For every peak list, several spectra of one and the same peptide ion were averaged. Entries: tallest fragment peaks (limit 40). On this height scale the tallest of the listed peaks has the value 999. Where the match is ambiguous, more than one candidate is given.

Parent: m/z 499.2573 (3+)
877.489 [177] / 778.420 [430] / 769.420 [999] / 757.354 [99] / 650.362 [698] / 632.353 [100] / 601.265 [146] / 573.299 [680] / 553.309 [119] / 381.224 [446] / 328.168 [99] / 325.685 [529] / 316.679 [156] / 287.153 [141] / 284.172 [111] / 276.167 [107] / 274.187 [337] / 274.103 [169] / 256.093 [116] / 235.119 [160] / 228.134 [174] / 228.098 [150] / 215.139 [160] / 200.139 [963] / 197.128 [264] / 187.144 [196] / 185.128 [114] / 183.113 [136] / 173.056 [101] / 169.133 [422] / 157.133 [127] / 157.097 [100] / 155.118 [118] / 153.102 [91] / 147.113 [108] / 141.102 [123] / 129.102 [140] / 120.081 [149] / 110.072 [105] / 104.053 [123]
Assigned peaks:
y6 650.362
y6 2+ 325.685
y3 381.224
y8 778.420
y9 877.489
int. VGA 228.134
b3 274.103
y6-H2O 2+ 316.679
b6-H2O 601.265
y1-H2O 129.102
immonium M 104.053
y5 553.309
b3-H2O 256.093
y2 284.172
y1 147.113
immonium H 110.072
b2 173.056
y6-H2O 632.353
b8-H2O 757.354
Putative IDs:
#1 DGTMTLVGAPATPHK | 99%
Intensity explained: 42%
Taxon: Escherichia coli
Residues the ladder does not order: D1-G2, M4-L6, G8-A9, A11-T12

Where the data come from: Origin (species): Escherichia coli. Fragmentation method: HCD.